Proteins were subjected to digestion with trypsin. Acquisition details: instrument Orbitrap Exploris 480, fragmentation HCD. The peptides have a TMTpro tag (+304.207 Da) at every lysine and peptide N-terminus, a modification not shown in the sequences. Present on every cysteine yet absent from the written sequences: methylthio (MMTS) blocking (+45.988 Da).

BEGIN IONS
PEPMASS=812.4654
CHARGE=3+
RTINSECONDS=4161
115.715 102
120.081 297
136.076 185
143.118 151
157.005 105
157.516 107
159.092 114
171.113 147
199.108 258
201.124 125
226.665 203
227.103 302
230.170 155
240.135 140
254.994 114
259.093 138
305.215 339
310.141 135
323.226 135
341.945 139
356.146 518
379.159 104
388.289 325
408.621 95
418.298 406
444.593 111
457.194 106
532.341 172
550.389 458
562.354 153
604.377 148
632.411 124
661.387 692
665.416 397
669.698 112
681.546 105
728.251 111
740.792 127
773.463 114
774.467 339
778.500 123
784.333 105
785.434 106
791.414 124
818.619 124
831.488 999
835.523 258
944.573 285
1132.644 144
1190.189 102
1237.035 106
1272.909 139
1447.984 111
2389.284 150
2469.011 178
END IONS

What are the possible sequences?
LNELGISTPEELGLDKV [0.99]

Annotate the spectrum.
305.215: intact tag | 356.146: internal PEE | 418.298: b1 | 457.194: internal TPEE | 532.341: b2 | 550.389: y2 | 661.387: b3 | 665.416: y3 | 774.467: b4 | 778.500: y4 | 831.488: b5 | 835.523: y5 | 944.573: b6 | 1132.644: b8

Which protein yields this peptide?
Cytochrome c oxidase subunit 5A, mitochondrial (COX5A, P20674), residues 134 to 150.

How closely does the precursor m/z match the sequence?
Since the calculated m/z is 812.4678, the error works out to -3.0 ppm.

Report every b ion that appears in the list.
b1, b2, b3, b4, b5, b6 and b8.

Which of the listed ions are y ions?
y2, y3, y4 and y5.